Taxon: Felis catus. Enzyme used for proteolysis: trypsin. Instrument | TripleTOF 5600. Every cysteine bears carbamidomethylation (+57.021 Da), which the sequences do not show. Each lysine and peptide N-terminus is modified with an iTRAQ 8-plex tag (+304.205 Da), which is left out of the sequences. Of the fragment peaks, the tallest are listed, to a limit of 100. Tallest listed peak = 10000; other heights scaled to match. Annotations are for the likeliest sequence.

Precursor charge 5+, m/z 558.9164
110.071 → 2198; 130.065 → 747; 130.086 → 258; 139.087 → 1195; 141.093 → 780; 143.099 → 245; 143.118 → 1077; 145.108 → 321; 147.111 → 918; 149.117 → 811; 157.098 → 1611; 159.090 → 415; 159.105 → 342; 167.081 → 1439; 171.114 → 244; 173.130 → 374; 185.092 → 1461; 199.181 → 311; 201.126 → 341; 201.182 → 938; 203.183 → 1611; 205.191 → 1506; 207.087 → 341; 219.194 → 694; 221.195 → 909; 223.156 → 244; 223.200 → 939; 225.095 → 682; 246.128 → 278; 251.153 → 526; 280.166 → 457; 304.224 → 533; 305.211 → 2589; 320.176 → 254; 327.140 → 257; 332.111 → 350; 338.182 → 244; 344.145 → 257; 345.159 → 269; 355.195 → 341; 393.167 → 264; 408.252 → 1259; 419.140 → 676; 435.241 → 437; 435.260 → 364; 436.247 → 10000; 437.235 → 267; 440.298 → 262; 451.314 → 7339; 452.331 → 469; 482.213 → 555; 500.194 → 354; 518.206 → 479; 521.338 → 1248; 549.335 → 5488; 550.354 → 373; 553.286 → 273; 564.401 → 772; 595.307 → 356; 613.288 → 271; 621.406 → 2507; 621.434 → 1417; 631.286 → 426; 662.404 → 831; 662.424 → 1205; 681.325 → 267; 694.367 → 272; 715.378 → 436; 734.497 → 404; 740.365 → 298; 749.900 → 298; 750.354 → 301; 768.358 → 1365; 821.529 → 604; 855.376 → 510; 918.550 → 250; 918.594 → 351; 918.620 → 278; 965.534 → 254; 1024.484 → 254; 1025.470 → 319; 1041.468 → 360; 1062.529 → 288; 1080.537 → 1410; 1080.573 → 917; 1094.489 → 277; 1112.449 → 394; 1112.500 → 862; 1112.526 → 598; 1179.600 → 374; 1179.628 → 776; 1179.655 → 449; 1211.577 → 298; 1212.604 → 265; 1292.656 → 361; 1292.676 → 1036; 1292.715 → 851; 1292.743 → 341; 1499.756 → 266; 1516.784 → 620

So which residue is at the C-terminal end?
Lysine (K)

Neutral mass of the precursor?
Subtract 1.00728 from the m/z and multiply the result by 5: 2789.546 Da.

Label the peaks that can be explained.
{"y1": 451.314, "y2": 564.401, "y3": 621.434, "y4": 734.497, "y5": 821.529, "y6": 918.594, "b1": 436.247, "b2": 549.335, "b3": 662.424, "b6": 965.534, "b7": 1080.573, "b8": 1179.628, "b9": 1292.715, "b10 2+": 715.378, "b11": 1516.784, "b7-H2O": 1062.529, "b11-H2O 2+": 749.900, "a1": 408.252, "a2": 521.338, "internal-AV-CO": 143.118, "internal-PS-CO": 157.098, "internal-PS-H2O": 167.081, "internal-AV": 171.114, "internal-PS": 185.092, "internal-HS-H2O": 207.087, "internal-HS": 225.095, "internal-SED": 332.111, "internal-LHS": 338.182, "internal-EDV": 344.145, "internal-AVPS": 355.195, "internal-SSED": 419.140, "internal-HSWA": 482.213, "immonium H": 110.071, "immonium W": 159.090, "intact tag": 305.211}

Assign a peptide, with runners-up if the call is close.
MLISSEDVLHSWAVPSLGLK
Certainty: 99%

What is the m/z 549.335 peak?
Peak at m/z 549.335, assigned b2: the first 2 residues (ML), charge 1+.

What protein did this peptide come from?
Cytochrome c oxidase subunit 2 (MT-CO2, P48890), residues 152 to 171 (shared; other genes: 1).